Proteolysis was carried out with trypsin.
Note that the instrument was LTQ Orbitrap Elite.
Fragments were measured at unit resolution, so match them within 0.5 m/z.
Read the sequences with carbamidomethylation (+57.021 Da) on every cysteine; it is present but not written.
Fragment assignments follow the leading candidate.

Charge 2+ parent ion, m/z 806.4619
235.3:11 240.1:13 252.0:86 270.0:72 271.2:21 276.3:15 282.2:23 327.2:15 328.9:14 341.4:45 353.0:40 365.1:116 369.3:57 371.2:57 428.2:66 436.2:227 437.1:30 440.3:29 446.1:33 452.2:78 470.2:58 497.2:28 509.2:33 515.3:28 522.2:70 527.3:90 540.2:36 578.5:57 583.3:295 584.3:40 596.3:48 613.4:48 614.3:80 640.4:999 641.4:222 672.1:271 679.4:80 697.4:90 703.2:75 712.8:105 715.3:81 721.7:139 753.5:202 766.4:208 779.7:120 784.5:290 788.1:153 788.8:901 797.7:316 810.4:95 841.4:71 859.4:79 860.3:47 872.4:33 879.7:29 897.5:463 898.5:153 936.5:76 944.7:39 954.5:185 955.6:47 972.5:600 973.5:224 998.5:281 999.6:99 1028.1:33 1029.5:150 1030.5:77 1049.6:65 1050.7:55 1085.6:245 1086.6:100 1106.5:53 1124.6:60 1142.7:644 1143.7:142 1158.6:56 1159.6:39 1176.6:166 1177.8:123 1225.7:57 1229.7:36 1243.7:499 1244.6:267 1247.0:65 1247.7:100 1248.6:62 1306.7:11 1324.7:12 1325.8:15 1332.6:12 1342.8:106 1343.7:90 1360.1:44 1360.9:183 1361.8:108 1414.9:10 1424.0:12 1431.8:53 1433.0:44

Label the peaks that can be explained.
[(365.1, "y3"), (436.2, "y4"), (583.3, "y5"), (640.4, "y6"), (753.5, "y7"), (810.4, "y8"), (897.5, "y9"), (998.5, "y10"), (1085.6, "y11"), (1142.7, "y12"), (1243.7, "y13"), (1342.8, "y14"), (672.1, "y14(2+)"), (721.7, "y15(2+)"), (369.3, "b4"), (470.2, "b5"), (527.3, "b6"), (614.3, "b7"), (715.3, "b8"), (859.4, "b10"), (972.5, "b11"), (1029.5, "b12"), (1176.6, "b13"), (1247.7, "b14"), (1360.9, "b15"), (1431.8, "b16"), (1124.6, "y12-H2O"), (1225.7, "y13-H2O"), (1324.7, "y14-H2O"), (452.2, "b5-H2O"), (509.2, "b6-H2O"), (596.3, "b7-H2O"), (697.4, "b8-H2O"), (784.5, "b9-H2O"), (841.4, "b10-H2O"), (954.5, "b11-H2O"), (1158.6, "b13-H2O"), (1229.7, "b14-H2O"), (341.4, "a4"), (797.7, "parent-H2O(2+)"), (437.1, "y4 isotope"), (584.3, "y5 isotope"), (641.4, "y6 isotope"), (860.3, "b10 isotope"), (898.5, "y9 isotope"), (955.6, "b11-H2O isotope"), (973.5, "b11 isotope"), (999.6, "y10 isotope"), (1030.5, "b12 isotope"), (1086.6, "y11 isotope"), (1143.7, "y12 isotope"), (1159.6, "b13-H2O isotope"), (1177.8, "b13 isotope"), (1244.6, "y13 isotope"), (1248.6, "b14 isotope"), (1343.7, "y14 isotope"), (1361.8, "b15 isotope"), (1433.0, "b16 isotope")]

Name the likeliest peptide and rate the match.
VAVVTGSTSGIGFAIAR(+6) - 99%